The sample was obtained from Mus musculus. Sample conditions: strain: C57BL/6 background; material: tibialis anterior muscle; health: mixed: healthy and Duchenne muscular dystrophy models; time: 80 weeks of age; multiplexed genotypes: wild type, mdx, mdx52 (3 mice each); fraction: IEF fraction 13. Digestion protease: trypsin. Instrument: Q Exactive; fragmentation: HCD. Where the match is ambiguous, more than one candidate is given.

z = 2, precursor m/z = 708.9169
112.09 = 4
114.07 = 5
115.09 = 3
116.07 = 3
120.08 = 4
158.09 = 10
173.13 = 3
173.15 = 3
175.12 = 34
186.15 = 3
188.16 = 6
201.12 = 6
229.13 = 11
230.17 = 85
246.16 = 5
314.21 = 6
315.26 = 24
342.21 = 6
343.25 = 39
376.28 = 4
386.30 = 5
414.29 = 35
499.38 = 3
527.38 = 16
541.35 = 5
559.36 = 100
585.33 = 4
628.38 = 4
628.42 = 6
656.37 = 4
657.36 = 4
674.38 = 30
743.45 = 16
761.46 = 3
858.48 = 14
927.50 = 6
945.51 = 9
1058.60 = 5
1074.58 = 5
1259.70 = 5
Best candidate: [+229.1629]-IALTDN[+0.9840]SLIAR (99%)
Modifications: a TMT 6/10/11-plex tag on the N-terminus and deamidation on N6 | Chemical formula: C59[13C]4H110N15[15N]O20 | Theoretical neutral mass: 1415.8187 Da | Error: +0.4 ppm | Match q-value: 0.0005 | Taxon: Mus musculus | Observed mass: 1415.819 Da
Peak assignments: 559.36: y5, 230.17: intact tag, 343.25: b1, 414.29: b2, 175.12: y1, 674.38: y6, 315.26: a1, 527.38: b3, 743.45: b5, 858.48: b6, 229.13: y2-NH3, 158.09: y1-NH3, 945.51: b7, 201.12: int(SL), 628.42: b4, 342.21: y3-NH3, 927.50: b7-H2O, 314.21: int(SLI), 246.16: y2, 1074.58: y10, 1058.60: b8, 541.35: y5-H2O, 386.30: a2, 657.36: y6-NH3, 656.37: y6-H2O, 112.09: R-NH3 immonium, 499.38: a3, 173.13: int(SL-CO)